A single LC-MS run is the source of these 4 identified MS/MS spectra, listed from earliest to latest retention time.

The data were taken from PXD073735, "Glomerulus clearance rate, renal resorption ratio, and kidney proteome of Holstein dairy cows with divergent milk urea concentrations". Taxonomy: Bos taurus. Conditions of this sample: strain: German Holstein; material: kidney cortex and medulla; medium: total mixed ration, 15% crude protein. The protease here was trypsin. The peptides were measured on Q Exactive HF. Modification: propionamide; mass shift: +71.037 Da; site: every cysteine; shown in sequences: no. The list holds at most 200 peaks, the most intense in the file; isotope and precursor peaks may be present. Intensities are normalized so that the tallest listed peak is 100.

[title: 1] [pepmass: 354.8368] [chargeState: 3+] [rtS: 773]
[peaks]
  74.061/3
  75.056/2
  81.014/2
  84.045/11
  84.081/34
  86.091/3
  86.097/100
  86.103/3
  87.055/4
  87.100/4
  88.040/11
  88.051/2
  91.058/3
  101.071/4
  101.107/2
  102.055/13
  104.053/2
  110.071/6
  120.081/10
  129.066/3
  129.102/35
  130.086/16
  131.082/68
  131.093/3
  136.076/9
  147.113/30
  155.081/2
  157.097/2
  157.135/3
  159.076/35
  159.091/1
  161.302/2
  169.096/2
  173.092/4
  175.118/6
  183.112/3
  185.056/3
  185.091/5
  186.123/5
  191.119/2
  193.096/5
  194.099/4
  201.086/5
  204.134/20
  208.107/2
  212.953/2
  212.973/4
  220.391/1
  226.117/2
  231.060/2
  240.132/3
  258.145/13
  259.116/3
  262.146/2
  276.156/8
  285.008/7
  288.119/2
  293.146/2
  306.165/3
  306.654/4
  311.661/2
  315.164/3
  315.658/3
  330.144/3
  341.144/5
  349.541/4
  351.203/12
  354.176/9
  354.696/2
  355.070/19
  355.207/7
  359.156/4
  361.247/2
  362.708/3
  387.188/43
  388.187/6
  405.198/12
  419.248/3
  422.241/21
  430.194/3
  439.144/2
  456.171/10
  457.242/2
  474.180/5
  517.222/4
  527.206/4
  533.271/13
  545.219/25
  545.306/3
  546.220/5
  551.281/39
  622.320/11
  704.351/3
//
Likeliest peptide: DDKDAIEEK, 99%
Intensity explained: 49%; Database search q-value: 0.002; Species: Bos taurus
Peaks accounted for: 74.06 -> y1²⁺ | 84.05 -> immonium E-H2O | 84.08 -> immonium K-NH3 | 86.10 -> immonium L/I | 87.10 -> immonium L/I+i | 88.04 -> a1 | 101.11 -> immonium K | 102.06 -> immonium E | 129.10 -> y1-H2O | 130.09 -> y1-NH3 | 147.11 -> y1 | 231.06 -> b2 | 258.15 -> y2-H2O | 276.16 -> y2 | 315.16 -> int. KDA | 341.14 -> b3-H2O | 359.16 -> b3 | 387.19 -> y3-H2O | 388.19 -> y3-H2O+i | 405.20 -> y3 | 430.19 -> int. DKDA | 456.17 -> b4-H2O | 474.18 -> b4 | 517.22 -> a5 | 527.21 -> b5-H2O | 545.22 -> b5 | 546.22 -> b5+i | 704.35 -> y6

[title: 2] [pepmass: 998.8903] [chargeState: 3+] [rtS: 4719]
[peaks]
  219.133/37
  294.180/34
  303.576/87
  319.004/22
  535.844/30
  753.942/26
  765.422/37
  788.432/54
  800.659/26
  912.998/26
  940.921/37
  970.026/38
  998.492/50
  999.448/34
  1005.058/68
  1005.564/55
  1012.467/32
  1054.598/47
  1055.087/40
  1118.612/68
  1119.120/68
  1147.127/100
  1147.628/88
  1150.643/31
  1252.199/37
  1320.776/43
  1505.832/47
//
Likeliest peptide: AAYQVAALPKGGRVEIEAIAVQGPLTTASL, 90%
Intensity explained: 51%; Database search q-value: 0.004; Species: Bos taurus
Peaks accounted for: 219.13 -> y2 | 788.43 -> b8 | 913.00 -> b18²⁺ | 1005.06 -> b20²⁺ | 1005.56 -> b20²⁺+i | 1054.60 -> b21²⁺ | 1118.61 -> b22²⁺ | 1119.12 -> b22²⁺+i | 1147.13 -> b23²⁺ | 1147.63 -> b23²⁺+i | 1252.20 -> b25²⁺

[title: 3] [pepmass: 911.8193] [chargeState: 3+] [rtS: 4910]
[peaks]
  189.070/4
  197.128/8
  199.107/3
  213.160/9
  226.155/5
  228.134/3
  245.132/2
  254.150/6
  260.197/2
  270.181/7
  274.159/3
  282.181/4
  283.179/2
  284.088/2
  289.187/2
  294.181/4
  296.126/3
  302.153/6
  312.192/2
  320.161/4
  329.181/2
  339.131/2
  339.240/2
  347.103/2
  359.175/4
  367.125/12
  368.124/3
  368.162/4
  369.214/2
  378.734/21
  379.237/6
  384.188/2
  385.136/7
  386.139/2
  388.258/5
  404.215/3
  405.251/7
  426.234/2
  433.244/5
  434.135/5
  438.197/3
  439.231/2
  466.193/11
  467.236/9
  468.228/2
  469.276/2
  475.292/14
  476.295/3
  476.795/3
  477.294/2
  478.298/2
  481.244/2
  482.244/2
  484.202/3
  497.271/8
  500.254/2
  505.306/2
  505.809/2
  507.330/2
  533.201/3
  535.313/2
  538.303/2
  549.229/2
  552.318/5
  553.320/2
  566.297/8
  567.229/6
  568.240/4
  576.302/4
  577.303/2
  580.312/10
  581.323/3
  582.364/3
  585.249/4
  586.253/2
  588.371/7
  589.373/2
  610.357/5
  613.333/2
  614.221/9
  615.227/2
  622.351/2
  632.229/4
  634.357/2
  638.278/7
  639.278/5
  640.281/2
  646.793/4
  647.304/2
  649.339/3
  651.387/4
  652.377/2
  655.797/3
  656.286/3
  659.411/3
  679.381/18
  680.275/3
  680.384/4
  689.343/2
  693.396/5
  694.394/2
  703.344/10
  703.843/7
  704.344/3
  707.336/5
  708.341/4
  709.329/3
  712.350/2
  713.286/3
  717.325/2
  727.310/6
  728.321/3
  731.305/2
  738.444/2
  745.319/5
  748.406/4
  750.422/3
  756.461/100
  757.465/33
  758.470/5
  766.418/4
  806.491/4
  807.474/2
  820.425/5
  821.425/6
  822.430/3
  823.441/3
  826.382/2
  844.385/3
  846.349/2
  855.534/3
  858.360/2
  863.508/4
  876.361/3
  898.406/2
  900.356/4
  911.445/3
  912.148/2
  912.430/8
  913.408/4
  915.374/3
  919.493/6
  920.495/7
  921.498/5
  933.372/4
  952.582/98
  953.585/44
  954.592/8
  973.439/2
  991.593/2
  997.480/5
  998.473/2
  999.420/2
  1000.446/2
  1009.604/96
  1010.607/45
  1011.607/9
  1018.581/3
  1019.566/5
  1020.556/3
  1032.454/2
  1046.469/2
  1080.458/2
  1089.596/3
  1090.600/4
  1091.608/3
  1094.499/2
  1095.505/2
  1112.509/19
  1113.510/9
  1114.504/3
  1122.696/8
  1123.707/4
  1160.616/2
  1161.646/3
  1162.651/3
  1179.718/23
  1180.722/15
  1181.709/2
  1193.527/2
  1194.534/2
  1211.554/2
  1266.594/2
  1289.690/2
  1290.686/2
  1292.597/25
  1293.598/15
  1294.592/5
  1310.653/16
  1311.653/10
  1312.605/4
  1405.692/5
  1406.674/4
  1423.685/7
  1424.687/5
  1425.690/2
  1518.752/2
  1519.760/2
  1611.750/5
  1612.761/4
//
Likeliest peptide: IVGYFVSGCDPTIMGIGPVPAISGALK, 99%
Intensity explained: 66%; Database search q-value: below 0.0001; Species: Bos taurus
Peaks accounted for: 189.07 -> int. MG | 197.13 -> int. PV | 199.11 -> int. PT | 213.16 -> b2 | 228.13 -> int. GIG | 245.13 -> int. IM | 254.15 -> int. GPV | 260.20 -> y2 | 270.18 -> b3 | 282.18 -> int. PAI | 294.18 -> int. PVP | 302.15 -> int. IMG | 312.19 -> int. PTI | 320.16 -> int. VGY | 329.18 -> int. AISG | 347.10 -> int. GCD | 359.18 -> int. MGIG | 368.16 -> int. GYF | 369.21 -> int. PAIS | 378.73 -> y8²⁺ | 379.24 -> y8²⁺+i | 388.26 -> y4 | 405.25 -> a4 | 426.23 -> int. PAISG | 433.24 -> b4 | 434.14 -> int. SGCD | 475.29 -> y5 | 476.30 -> y5+i | 476.80 -> y10²⁺ | 477.29 -> y10²⁺+i | 497.27 -> int. PAISGA | 500.25 -> int. PTIMG | 505.31 -> y11²⁺ | 505.81 -> y11²⁺+i | 552.32 -> a5 | 553.32 -> a5+i | 580.31 -> b5 | 588.37 -> y6 | 589.37 -> y6+i | 613.33 -> int. PTIMGI | 651.39 -> a6 | 659.41 -> y7 | 679.38 -> b6 | 680.38 -> b6+i | 738.44 -> y8-H2O | 748.41 -> b7-H2O | 756.46 -> y8 | 757.47 -> y8+i | 758.47 -> y8+2i | 766.42 -> b7 | 855.53 -> y9 | 952.58 -> y10 | 953.59 -> y10+i | 954.59 -> y10+2i | 991.59 -> y11-H2O | 997.48 -> b9 | 1009.60 -> y11 | 1010.61 -> y11+i | 1011.61 -> y11+2i | 1094.50 -> b10-H2O | 1095.51 -> b10-H2O+i | 1112.51 -> b10 | 1113.51 -> b10+i | 1114.50 -> b10+2i | 1122.70 -> y12 | 1123.71 -> y12+i | 1179.72 -> y13 | 1180.72 -> y13+i | 1292.60 -> b12-H2O | 1293.60 -> b12-H2O+i | 1294.59 -> b12-H2O+2i | 1405.69 -> b13-H2O | 1423.69 -> b13 | 1424.69 -> b13+i | 1425.69 -> b13+2i | 1611.75 -> b15 | 1612.76 -> b15+i

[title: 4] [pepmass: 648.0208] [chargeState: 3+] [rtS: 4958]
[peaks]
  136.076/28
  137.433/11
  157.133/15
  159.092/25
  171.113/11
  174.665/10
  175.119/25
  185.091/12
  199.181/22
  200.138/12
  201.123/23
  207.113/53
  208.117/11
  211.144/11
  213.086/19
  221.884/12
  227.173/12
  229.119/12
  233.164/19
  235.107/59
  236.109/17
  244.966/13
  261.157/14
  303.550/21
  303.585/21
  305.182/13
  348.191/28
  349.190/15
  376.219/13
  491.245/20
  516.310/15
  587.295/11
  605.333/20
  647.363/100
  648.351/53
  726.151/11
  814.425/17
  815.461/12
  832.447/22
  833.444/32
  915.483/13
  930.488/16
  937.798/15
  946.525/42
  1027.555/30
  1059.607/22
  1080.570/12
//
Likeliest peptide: FLAQEVNIPDWIVELR, 90%
Intensity explained: 19%; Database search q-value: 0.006; Species: Bos taurus
Peaks accounted for: 159.09 -> immonium W | 175.12 -> y1 | 233.16 -> a2 | 261.16 -> b2 | 516.31 -> y4 | 815.46 -> y6 | 832.45 -> y14-H2O²⁺ | 915.48 -> b8 | 930.49 -> y7 | 1027.56 -> y8